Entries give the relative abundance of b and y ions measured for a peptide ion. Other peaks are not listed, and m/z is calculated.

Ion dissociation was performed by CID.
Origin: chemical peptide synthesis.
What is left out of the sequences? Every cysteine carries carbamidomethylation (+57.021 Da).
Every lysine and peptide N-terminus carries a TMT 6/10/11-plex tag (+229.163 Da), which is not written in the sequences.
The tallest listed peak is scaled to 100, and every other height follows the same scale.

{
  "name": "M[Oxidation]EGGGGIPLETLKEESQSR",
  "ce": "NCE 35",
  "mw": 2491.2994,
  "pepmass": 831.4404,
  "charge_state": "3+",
  "productMz": [262.15, 303.65, 377.21, 390.21, 477.24, 506.25, 546.80, 563.27, 603.34, 606.28, 620.29, 653.86, 677.31, 718.38, 734.33, 735.33, 774.93, 823.45, 847.42, 879.99, 908.50, 937.02, 944.47, 965.53, 994.04, 1008.54, 1052.06, 1057.55, 1058.56, 1092.58, 1116.09, 1159.60, 1186.60, 1205.67, 1287.65, 1306.72, 1435.76, 1645.90],
  "abundance": [1, 2, 9, 2, 42, 11, 11, 3, 13, 22, 3, 50, 2, 15, 12, 18, 5, 27, 52, 17, 7, 7, 11, 15, 100, 28, 5, 6, 52, 12, 10, 20, 8, 7, 2, 5, 3, 11],
  "ann": ["y(2)", "y(5)(2+)", "b(1)", "y(3)", "y(4)", "b(2)", "y(7)(2+)", "b(3)", "y(8)(2+)", "y(5)", "b(4)", "y(9)(2+)", "b(5)", "y(10)(2+)", "b(6)", "y(6)", "y(11)(2+)", "y(12)(2+)", "b(7)", "y(13)(2+)", "y(14)(2+)", "y(15)(2+)", "b(8)", "y(16)(2+)", "y(17)(2+)", "b(15)(2+)", "b(16)(2+)", "b(9)", "y(18)(2+)", "y(7)", "b(17)(2+)", "b(18)(2+)", "b(10)", "y(8)", "b(11)", "y(9)", "y(10)", "y(12)"]
}

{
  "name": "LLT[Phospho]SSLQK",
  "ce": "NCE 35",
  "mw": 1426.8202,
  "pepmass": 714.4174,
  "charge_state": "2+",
  "productMz": [343.25, 376.28, 456.34, 486.75, 504.33, 543.29, 617.42, 637.35, 704.45, 724.38, 791.48, 811.42, 924.50, 972.50, 1052.56, 1085.58],
  "abundance": [20, 18, 18, 2, 13, 2, 14, 7, 11, 1, 100, 3, 3, 7, 8, 6],
  "ann": ["b(1)", "y(1)", "b(2)", "y(6)(2+)", "y(2)", "y(7)(2+)", "y(3)", "b(3)", "y(4)", "b(4)", "y(5)", "b(5)", "b(6)", "y(6)", "b(7)", "y(7)"]
}

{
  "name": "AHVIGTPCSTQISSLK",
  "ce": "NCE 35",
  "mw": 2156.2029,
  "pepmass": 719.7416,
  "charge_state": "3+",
  "productMz": [245.18, 301.21, 354.22, 376.28, 404.75, 438.27, 453.27, 489.36, 503.31, 533.29, 537.33, 546.83, 576.39, 626.84, 627.33, 650.42, 663.42, 675.37, 691.36, 707.44, 725.89, 747.90, 754.40, 776.51, 791.42, 808.49, 810.95, 834.93, 860.48, 891.47, 904.57, 905.54, 929.01, 1005.61, 1065.57, 1092.65, 1152.60, 1253.65, 1349.73],
  "abundance": [1, 3, 1, 58, 4, 3, 1, 27, 3, 6, 6, 4, 34, 3, 11, 13, 94, 62, 100, 31, 2, 60, 7, 36, 19, 24, 8, 19, 4, 38, 8, 6, 3, 5, 3, 3, 1, 2, 2],
  "ann": ["y(2)(2+)", "b(1)", "b(5)(2+)", "y(1)", "b(6)(2+)", "b(2)", "b(7)(2+)", "y(2)", "y(7)(2+)", "b(8)(2+)", "b(3)", "y(8)(2+)", "y(3)", "y(9)(2+)", "b(10)(2+)", "b(4)", "y(4)", "y(10)(2+)", "b(11)(2+)", "b(5)", "y(11)(2+)", "b(12)(2+)", "y(12)(2+)", "y(5)", "b(13)(2+)", "b(6)", "y(13)(2+)", "b(14)(2+)", "y(14)(2+)", "b(15)(2+)", "y(6)", "b(7)", "y(15)(2+)", "y(7)", "b(8)", "y(8)", "b(9)", "b(10)", "y(10)"]
}

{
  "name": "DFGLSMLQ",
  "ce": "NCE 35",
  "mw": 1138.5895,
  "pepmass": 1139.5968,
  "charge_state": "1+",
  "productMz": [345.20, 492.27, 549.29, 662.37, 749.40, 795.41, 880.44, 993.53],
  "abundance": [4, 7, 15, 27, 38, 2, 65, 100],
  "ann": ["b(1)", "b(2)", "b(3)", "b(4)", "b(5)", "y(7)", "b(6)", "b(7)"]
}

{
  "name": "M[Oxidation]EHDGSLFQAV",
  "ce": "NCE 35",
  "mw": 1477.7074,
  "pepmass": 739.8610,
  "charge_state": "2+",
  "productMz": [317.18, 451.70, 464.25, 506.25, 508.24, 577.33, 581.77, 643.31, 645.80, 664.37, 681.32, 721.39, 758.33, 815.36, 902.39, 1015.47, 1162.54],
  "abundance": [2, 3, 2, 1, 6, 5, 12, 3, 100, 1, 71, 4, 4, 1, 13, 10, 11],
  "ann": ["y(3)", "b(6)(2+)", "y(4)", "b(2)", "b(7)(2+)", "y(5)", "b(8)(2+)", "b(3)", "b(9)(2+)", "y(6)", "b(10)(2+)", "y(7)", "b(4)", "b(5)", "b(6)", "b(7)", "b(8)"]
}

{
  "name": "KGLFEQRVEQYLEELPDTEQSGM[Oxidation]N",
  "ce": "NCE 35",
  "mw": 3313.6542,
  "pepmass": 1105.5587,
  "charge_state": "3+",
  "productMz": [424.15, 517.33, 552.21, 587.43, 659.41, 757.53, 773.46, 782.30, 837.49, 904.60, 919.02, 975.56, 994.38, 1033.64, 1040.09, 1104.61, 1107.46, 1161.15, 1161.70, 1209.68, 1236.50, 1267.19, 1317.80, 1365.55, 1382.23, 1446.26, 1478.63, 1489.78, 1518.29],
  "abundance": [1, 2, 2, 2, 3, 1, 12, 3, 14, 3, 21, 17, 41, 5, 24, 22, 3, 71, 100, 3, 2, 13, 9, 2, 11, 20, 1, 5, 4],
  "ann": ["y(4)", "b(5)(2+)", "y(5)", "b(1)", "b(7)(2+)", "b(3)", "b(9)(2+)", "y(7)", "b(10)(2+)", "b(4)", "b(11)(2+)", "b(12)(2+)", "y(9)", "b(5)", "b(13)(2+)", "b(14)(2+)", "y(10)", "b(15)(2+)", "b(6)", "b(16)(2+)", "y(11)", "b(17)(2+)", "b(7)", "y(12)", "b(19)(2+)", "b(20)(2+)", "y(13)", "b(21)(2+)", "b(22)(2+)"]
}